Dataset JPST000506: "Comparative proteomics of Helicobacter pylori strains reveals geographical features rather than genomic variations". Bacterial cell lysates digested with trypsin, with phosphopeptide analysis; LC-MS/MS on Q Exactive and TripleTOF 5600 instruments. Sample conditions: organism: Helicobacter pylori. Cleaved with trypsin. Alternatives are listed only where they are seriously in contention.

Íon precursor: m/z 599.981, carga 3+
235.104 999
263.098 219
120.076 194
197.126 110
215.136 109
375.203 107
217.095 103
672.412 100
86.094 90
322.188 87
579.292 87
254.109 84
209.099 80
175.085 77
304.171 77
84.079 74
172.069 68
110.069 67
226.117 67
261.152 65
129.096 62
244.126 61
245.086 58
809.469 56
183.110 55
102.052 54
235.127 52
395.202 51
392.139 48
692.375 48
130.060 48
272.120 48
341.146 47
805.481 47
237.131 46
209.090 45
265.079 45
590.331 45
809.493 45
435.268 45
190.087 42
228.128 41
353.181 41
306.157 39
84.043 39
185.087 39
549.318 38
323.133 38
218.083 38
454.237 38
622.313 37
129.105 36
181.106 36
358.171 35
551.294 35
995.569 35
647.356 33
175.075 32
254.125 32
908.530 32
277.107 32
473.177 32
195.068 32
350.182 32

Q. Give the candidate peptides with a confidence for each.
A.
  DFELNPSSVHALINNK, very high, 99%

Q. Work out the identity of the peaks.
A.
84.043 Imm-E-18
84.079 Imm-K-17
86.094 Imm-L/I
102.052 Imm-E
110.069 Imm-H
129.105 y1-18
175.075 internal-SS
235.104 a2
237.131 internal-VH
244.126 y2-17
245.086 b2-18
261.152 y2
263.098 b2
322.188 internal-HAL
358.171 y3-17
375.203 y3
392.139 b3
395.202 internal-SVHA
435.268 internal-HALI
454.237 internal-ELNP
579.292 internal-PSSVHA
590.331 y11^2
647.356 y12^2
672.412 y6
809.469 y7
908.530 y8
995.569 y9

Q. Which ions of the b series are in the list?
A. b2 and b3.